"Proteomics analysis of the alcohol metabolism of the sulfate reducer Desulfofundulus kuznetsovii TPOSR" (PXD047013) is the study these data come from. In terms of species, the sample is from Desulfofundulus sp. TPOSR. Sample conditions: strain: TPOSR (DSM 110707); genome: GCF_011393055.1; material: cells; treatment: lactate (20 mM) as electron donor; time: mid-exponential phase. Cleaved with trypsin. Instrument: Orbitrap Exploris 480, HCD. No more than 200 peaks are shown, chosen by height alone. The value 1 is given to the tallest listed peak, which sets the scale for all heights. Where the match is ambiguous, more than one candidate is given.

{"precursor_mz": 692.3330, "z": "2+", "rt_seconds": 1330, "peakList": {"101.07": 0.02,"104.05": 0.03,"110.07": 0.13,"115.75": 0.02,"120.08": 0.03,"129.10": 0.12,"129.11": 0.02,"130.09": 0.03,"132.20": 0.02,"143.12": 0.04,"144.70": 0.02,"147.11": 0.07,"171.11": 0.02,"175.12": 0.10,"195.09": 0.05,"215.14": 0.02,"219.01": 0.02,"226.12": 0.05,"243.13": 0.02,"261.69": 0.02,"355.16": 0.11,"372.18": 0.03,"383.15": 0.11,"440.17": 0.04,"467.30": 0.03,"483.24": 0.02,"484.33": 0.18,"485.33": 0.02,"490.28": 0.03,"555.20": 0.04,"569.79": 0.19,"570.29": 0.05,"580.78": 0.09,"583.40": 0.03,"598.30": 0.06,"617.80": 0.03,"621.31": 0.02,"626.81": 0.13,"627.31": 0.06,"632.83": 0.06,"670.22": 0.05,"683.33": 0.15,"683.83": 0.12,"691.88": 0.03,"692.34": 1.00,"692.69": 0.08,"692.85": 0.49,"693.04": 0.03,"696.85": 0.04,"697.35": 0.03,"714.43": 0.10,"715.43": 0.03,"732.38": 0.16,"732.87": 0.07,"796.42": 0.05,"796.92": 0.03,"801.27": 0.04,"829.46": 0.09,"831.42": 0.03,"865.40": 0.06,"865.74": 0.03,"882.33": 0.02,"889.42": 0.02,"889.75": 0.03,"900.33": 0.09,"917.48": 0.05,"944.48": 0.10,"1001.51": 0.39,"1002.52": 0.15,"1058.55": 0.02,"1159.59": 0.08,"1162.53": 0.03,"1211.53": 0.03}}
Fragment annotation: 1001.51 y9, 569.79 y10²⁺, 484.33 y4, 683.33 parent-H2O²⁺, 1002.52 y9 isotope, 626.81 y12²⁺, 110.07 immonium H, 683.83 parent-H2O²⁺ isotope, 383.15 b4, 355.16 a4, 944.48 y8, 714.43 y6, 175.12 y1, 900.33 b9, 829.46 y7, 627.31 y12²⁺ isotope, 598.30 y11²⁺, 570.29 y10²⁺ isotope, 670.22 b7, 195.09 GH internal, 555.20 b6, 801.27 b8, 440.17 b5, 617.80 y12-H2O²⁺, 104.05 immonium M, 583.40 y5, 467.30 y4-NH3, 882.33 b9-H2O, 485.33 y4 isotope, 129.11 immonium R
Peptide call: MGGHGDDMVPLVR, probability 0.99
Modifications: none
Formula: C57H94N18O18S2
Calculated mass: 1382.6435 Da
Intensity explained: 46%
Neutral mass: 1382.651 Da
Residues the ladder does not order: P10-V12